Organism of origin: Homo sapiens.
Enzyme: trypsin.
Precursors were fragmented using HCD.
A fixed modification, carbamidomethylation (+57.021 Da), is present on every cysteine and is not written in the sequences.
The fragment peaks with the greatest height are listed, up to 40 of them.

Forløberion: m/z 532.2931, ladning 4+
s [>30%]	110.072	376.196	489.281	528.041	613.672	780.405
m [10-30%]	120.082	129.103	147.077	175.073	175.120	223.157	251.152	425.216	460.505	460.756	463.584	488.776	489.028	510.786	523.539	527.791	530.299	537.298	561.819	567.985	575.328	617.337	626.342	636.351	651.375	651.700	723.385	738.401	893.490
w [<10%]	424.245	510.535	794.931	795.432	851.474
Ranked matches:
1. SSLHLLSHETKIGSFLSNR: 0.99
PTMs: none | Molecular formula: C93H152N28O29 | Calculated monoisotopic mass: 2125.1280 Da | Explained intensity: 85% | Protein's organism: Homo sapiens
Peak identities: 110.07 = imm. H, 120.08 = imm. F, 147.08 = a2, 175.07 = b2, 175.12 = y1, 223.16 = int. LH-CO, 251.15 = int. LH, 376.20 = y3, 425.22 = b4, 460.51 = y16++++, 460.76 = y16++++ isotope, 463.58 = y12+++, 488.78 = y17++++, 489.03 = y17++++ isotope, 489.28 = y4, 510.54 = y18++++, 510.79 = y18++++ isotope, 527.79 = p-H2O++++, 528.04 = p-NH3++++, 561.82 = y10++, 567.99 = y15+++, 613.67 = y16+++, 617.34 = b11++, 626.34 = y11++, 636.35 = y5, 723.39 = y6, 780.41 = y7, 794.93 = y14++, 795.43 = y14++ isotope, 851.47 = y15++, 893.49 = y8